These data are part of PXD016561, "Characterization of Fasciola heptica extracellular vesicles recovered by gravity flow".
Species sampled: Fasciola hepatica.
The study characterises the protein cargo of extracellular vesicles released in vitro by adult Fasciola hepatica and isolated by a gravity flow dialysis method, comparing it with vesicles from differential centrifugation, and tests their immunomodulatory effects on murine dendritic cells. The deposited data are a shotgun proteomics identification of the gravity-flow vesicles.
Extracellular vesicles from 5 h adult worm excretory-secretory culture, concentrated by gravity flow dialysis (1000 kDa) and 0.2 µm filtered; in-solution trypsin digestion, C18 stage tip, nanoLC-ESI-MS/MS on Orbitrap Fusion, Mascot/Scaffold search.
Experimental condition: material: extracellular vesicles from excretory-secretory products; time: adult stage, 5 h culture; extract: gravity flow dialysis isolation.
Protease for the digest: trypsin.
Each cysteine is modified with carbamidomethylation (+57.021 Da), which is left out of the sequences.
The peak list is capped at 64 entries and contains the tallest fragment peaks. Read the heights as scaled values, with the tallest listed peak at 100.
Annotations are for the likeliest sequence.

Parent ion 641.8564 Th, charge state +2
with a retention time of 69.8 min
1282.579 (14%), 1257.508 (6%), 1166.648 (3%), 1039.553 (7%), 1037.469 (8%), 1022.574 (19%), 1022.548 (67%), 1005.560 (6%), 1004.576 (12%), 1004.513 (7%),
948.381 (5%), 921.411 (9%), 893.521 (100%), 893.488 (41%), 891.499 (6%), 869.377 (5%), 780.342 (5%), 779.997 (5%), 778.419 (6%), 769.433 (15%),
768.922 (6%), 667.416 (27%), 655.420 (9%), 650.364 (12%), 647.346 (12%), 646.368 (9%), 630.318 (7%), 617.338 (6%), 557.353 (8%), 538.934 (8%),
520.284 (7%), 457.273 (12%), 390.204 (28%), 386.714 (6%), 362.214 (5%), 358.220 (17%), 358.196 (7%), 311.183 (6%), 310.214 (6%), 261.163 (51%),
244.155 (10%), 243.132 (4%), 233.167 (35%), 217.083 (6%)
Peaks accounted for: y4+ = 457.27, y6+ +PI = 667.42, y8+ +PE = 893.52, y9+ +E = 1022.55, b2+ +FI = 261.16, b3+ +E = 390.20, b9+ = 1039.55, a2+ = 233.17, a3+ = 362.21, int(PIV) = 310.21
Putative peptide: FIEPEPIVNPK
P(correct): 99%
PTMs: none
Share of listed intensity explained: 52%
Bond coverage: 5 of 10
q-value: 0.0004
Protein match: Cation efflux protein: zinc transporter (D915_000910, A0A4E0RZN6)
Observed mass: 1281.698 Da
Order taken from the database: F1-I2, P4-E5, P6-I7, V8-N9, P10-K11